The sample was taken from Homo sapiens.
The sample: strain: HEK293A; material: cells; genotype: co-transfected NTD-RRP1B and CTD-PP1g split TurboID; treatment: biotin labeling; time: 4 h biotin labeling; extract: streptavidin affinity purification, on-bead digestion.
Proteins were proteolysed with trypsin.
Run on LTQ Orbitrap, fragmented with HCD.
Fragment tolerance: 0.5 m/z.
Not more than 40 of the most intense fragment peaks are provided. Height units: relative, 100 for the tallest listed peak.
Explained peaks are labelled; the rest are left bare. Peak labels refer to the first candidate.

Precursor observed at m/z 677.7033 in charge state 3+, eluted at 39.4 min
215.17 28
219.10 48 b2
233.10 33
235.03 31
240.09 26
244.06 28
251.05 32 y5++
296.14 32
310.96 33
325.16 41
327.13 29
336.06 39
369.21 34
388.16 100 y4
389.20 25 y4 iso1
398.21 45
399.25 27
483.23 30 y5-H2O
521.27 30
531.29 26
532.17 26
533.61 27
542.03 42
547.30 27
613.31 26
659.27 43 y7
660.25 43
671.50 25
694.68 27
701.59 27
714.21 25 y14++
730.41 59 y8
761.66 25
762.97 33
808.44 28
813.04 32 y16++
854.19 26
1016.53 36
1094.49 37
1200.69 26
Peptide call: AFMGTPVQKLDLAGTLPGSK - 90%
Modified residues: none
Molecular formula: C91H151N23O27S
Monoisotopic mass: 2030.0870 Da
Precursor error: +0.5 ppm
Explained intensity: 29%
Source protein: Proliferation marker protein Ki-67 (MKI67, P46013)
Residues: 1189-1208
Organism: Homo sapiens
Observed mass: 2030.088 Da